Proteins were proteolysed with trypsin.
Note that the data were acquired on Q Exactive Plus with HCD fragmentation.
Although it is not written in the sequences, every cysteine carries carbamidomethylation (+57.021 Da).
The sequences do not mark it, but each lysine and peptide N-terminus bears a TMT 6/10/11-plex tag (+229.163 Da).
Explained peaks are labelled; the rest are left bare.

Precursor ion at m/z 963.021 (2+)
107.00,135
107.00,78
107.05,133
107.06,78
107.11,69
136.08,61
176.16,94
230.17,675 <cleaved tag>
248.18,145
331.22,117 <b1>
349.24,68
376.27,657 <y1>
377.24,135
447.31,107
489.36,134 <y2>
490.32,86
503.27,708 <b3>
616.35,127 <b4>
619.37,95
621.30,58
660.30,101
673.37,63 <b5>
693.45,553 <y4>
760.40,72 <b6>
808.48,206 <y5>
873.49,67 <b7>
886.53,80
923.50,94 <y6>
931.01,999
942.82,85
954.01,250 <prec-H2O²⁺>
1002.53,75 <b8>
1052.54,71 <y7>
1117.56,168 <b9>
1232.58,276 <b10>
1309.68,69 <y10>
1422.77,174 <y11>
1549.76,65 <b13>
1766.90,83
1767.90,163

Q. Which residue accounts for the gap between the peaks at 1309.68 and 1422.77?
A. They sit 113.09 apart, and that matches leucine or isoleucine (L/I) (residue mass 113.08).

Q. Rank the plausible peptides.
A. TGDLGSIEDDGFLK (very high, 99%)

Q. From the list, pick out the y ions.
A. y1, y2, y4, y5, y6, y7, y10 and y11.

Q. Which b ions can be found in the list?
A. b1, b3, b4, b5, b6, b7, b8, b9, b10 and b13.